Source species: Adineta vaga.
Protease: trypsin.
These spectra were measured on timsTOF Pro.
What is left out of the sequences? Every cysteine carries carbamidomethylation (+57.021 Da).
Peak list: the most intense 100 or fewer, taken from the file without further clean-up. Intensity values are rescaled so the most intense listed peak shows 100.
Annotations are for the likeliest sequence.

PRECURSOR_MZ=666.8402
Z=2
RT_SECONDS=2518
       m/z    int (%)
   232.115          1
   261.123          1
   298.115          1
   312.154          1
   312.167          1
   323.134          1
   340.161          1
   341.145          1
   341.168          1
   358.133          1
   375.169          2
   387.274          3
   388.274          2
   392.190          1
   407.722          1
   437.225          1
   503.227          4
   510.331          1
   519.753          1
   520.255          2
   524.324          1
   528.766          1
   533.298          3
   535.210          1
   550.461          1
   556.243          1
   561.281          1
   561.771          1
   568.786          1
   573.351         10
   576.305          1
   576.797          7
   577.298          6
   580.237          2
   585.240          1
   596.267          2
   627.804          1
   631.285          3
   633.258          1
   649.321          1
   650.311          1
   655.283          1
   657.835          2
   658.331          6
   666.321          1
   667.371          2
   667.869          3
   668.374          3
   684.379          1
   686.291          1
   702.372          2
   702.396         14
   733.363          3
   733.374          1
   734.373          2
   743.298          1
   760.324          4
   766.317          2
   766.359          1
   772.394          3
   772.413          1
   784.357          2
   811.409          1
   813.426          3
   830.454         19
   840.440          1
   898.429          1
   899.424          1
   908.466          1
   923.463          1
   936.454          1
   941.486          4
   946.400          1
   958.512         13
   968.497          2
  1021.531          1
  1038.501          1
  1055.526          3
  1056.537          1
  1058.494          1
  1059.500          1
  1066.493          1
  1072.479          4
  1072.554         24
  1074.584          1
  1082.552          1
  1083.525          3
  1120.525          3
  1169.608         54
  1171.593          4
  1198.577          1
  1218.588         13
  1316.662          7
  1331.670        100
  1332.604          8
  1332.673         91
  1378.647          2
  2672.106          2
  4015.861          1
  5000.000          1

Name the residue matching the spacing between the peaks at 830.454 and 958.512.
Gap: 128.058 | Match: glutamine (Q) | Residue mass: 128.059

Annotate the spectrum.
387.27 [y3+ +IVR] | 573.35 [y4+ +W] | 702.40 [y5+ +E] | 830.45 [y6+ +Q] | 958.51 [y7+ +Q] | 1072.55 [y8+ +N] | 1169.61 [y9+ +P] | 261.12 [b2+ +YP] | 375.17 [b3+ +N] | 503.23 [b4+ +Q] | 631.29 [b5+ +Q] | 760.32 [b6+ +E] | 946.40 [b7+ +W] | 684.38 [y5-H2O+] | 813.43 [y6-NH3+] | 941.49 [y7-NH3+] | 1055.53 [y8-NH3+] | 576.31 [y9-H2O++] | 576.80 [y9-NH3++] | 743.30 [b6-NH3+] | 657.84 [parent-H2O++] | 658.33 [parent-NH3++] | 1332.67 [parent+] | 340.16 [internal PNQ] | 388.27 [y3+ isotope] | 577.30 [y9-NH3++ isotope] | 1056.54 [y8-NH3+ isotope]

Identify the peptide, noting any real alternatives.
YPNQQEWIVR (firm)

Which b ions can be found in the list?
b2, b3, b4, b5, b6 and b7.